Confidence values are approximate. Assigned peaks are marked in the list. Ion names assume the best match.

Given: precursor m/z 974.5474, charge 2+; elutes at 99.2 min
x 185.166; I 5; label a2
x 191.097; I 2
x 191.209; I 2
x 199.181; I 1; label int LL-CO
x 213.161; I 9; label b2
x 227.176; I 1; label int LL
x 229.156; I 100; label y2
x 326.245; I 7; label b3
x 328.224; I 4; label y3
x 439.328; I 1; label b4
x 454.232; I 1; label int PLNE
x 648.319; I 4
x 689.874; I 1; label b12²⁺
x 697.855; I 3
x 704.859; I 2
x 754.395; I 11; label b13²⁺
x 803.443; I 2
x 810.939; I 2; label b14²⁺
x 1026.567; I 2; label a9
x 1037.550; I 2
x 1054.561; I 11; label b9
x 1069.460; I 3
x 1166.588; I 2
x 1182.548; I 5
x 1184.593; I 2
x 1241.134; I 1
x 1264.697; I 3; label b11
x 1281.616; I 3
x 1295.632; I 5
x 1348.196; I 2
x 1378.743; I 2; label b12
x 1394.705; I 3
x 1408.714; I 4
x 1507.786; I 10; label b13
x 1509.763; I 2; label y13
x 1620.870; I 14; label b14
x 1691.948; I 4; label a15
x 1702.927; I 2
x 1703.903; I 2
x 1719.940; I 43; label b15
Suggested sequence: IVLLDESFHPLNELVPL
Probability: 99%
Monoisotopic mass: 1947.0717 Da
Precursor mass error: +4.4 ppm
Bond coverage: 9 of 16
Source protein: Alpha-2-macroglobulin (A2M, Q7SIH1)
Neutral mass: 1947.080 Da

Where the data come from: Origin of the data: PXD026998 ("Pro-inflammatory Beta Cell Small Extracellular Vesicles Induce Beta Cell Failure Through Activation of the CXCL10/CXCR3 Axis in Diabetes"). organism=Mus musculus. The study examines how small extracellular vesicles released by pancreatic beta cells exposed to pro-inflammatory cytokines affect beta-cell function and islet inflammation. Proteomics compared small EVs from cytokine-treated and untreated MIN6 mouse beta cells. The sample: strain: MIN6; material: small extracellular vesicles from beta cells; treatment: pro-inflammatory cytokines. The enzyme used for digestion was trypsin. MS2 spectra: HCD, acquired on Orbitrap Fusion Lumos.